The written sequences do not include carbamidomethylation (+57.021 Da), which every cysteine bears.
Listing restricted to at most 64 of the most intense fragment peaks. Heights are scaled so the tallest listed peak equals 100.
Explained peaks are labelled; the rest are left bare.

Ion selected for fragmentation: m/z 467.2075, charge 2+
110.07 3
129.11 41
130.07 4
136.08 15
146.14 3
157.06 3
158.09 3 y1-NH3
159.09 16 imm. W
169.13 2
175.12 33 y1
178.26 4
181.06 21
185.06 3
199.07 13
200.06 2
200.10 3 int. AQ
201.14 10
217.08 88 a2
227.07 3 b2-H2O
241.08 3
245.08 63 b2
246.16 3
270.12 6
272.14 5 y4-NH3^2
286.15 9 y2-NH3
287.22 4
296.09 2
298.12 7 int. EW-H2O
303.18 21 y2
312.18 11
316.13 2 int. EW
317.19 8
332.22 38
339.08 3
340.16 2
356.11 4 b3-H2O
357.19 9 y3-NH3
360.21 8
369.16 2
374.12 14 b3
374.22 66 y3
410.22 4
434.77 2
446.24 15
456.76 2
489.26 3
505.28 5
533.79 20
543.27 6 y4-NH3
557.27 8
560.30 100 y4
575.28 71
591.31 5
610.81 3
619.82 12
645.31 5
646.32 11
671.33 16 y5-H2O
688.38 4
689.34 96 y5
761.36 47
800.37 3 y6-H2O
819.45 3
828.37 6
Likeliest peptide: DEEWAQR (near certain)
Modifications: none; Formula: C39H56N12O15; Share of listed intensity explained: 56%; Protein: prephenate dehydratase (pheA, Q2KDY0); Location: 183-189; Species: Rhizobium etli; Order not fixed by the main ion series: D1-E2

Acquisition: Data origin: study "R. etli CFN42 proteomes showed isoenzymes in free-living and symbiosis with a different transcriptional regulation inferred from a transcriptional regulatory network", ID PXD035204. The material is from Rhizobium etli CFN 42. The proteins were cleaved with trypsin. MS/MS on LTQ, fragmentation by HCD.